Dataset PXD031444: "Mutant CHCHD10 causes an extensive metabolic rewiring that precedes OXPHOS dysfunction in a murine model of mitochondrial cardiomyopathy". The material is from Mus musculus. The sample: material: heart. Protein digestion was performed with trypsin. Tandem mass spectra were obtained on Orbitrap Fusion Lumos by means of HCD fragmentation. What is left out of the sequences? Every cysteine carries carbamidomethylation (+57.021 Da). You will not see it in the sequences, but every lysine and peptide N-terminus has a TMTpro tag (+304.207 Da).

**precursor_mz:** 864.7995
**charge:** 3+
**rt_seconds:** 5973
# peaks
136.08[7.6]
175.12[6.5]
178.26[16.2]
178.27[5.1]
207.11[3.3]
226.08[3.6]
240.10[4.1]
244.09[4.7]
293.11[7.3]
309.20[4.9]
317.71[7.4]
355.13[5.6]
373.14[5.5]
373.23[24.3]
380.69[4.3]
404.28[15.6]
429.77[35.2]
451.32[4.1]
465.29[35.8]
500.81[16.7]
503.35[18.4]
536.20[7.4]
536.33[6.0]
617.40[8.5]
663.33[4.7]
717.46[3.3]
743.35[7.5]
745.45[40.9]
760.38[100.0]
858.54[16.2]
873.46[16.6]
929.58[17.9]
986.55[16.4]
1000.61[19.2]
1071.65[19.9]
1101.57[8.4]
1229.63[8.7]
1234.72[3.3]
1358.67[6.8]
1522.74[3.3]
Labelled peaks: {"760.38": "y7", "745.45": "b4", "1071.65": "b8", "1000.61": "b7", "503.35": "b2", "929.58": "b6", "873.46": "y8", "986.55": "y9", "858.54": "b5", "404.28": "b1", "1229.63": "y11", "617.40": "b3", "1101.57": "y10", "136.08": "Y immonium", "743.35": "y7-NH3", "536.20": "internal YEQD", "293.11": "internal YE", "1358.67": "y12", "175.12": "y1", "355.13": "internal EQD-H2O", "373.14": "internal EQD", "663.33": "y6", "244.09": "internal QD", "380.69": "y7²⁺", "717.46": "a4", "1234.72": "b9"}
Top hit: VVNQLAAAYEQDLLPGGCTLR [secure]
Elemental formula: C107[13C]7H187N29[15N]2O35S
Monoisotopic mass: 2591.3702 Da
Backbone bonds with an ion: 16 of 20
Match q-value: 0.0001
Protein match: Mitochondrial disaggregase (Clpb, Q60649)
Protein's organism: Mus musculus
Observed mass: 2591.377 Da
Order not fixed by the main ion series: G16-L20